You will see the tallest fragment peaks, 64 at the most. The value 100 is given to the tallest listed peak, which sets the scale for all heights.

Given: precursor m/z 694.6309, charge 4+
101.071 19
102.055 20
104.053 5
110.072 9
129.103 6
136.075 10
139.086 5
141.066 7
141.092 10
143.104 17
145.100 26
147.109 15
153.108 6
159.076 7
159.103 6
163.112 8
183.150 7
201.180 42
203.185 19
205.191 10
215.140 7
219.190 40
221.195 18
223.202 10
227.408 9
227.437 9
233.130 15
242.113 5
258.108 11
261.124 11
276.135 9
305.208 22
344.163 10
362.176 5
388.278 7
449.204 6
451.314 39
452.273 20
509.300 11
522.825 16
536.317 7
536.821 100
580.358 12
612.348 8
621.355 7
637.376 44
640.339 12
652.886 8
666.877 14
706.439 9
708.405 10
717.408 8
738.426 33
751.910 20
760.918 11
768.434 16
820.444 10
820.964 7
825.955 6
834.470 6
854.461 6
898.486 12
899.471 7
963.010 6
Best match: (+304.21)-FGMK(+304.21)PYTSFQELTGEK(+304.21)
Certainty: very strong
Chemical formula: C106[13C]21H199N28[15N]3O35S
Calculated mass: 2774.5081 Da
Precursor mass error: -4.9 ppm
Matched intensity: 54%
Bonds covered: 14 of 15
Precursor neutral mass: 2774.494 Da
Order taken from the database: P5-Y6
Peak assignments:
imm Q	101.07
imm E	102.06
imm M	104.05
imm Y	136.08
internal TG-H2O	141.07
internal TG	159.08
internal PY-CO	233.13
internal QE	258.11
internal PY	261.12
internal FQ	276.14
internal PYTS	449.20
y1	451.31
b1	452.27
b2	509.30
b4++	536.82
y2	580.36
a3	612.35
y3	637.38
b3	640.34
b6++	666.88
b7-H2O++	708.41
b7++	717.41
y4	738.43
b8-H2O++	751.91
b8++	760.92
b9-NH3++	825.96
b9++	834.47
b10++	898.49
b11++	963.01

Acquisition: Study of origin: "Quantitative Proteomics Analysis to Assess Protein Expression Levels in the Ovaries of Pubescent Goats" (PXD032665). Sample species: Capra hircus. The sample: strain: Anhui white goat; material: ovary; itraq mix: prepubertal and pubertal ovaries. The enzyme used for digestion was trypsin. Instrument: Q Exactive HF.